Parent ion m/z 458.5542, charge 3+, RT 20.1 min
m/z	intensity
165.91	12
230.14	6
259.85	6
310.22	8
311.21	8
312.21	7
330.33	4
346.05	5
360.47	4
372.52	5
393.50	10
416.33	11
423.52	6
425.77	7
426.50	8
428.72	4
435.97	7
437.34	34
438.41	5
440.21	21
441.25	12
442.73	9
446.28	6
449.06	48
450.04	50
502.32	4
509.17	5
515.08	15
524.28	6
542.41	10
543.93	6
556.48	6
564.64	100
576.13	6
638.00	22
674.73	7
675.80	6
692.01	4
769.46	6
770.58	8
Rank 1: VM(+15.99)VASHNEDTVR 98%
Mods: oxidation on M2 | Molecular formula: C55H92N18O21S | Calculated monoisotopic mass: 1372.6405 Da | Precursor mass error: +0.2 ppm | Bonds covered: 6 of 11 | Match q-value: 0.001 | Protein: Proline dehydrogenase 1, mitochondrial (PRODH, O43272) | Protein's organism: Homo sapiens | Order not fixed by the main ion series: A4-S5, H6-N7, D9-R12
Peak annotations:
165.91	12	unassigned
230.14	6	unassigned
259.85	6	unassigned
310.22	8	y5²⁺
311.21	8	unassigned
312.21	7	unassigned
330.33	4	unassigned
346.05	5	b3
360.47	4	unassigned
372.52	5	unassigned
393.50	10	unassigned
416.33	11	unassigned
423.52	6	unassigned
425.77	7	unassigned
426.50	8	unassigned
428.72	4	unassigned
435.97	7	y7²⁺
437.34	34	unassigned
438.41	5	unassigned
440.21	21	unassigned
441.25	12	unassigned
442.73	9	b8²⁺
446.28	6	unassigned
449.06	48	unassigned
450.04	50	unassigned
502.32	4	unassigned
509.17	5	unassigned
515.08	15	y9²⁺
524.28	6	unassigned
542.41	10	unassigned
543.93	6	unassigned
556.48	6	unassigned
564.64	100	y10²⁺
576.13	6	unassigned
638.00	22	y11²⁺
674.73	7	unassigned
675.80	6	unassigned
692.01	4	unassigned
769.46	6	unassigned
770.58	8	unassigned

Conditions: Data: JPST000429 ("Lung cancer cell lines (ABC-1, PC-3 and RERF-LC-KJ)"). The sample was taken from Homo sapiens. Digestion protease: trypsin. Peptides were fragmented with CID and the spectra were recorded on LTQ Orbitrap. Fragment masses are of low resolution, good to about 0.5 m/z.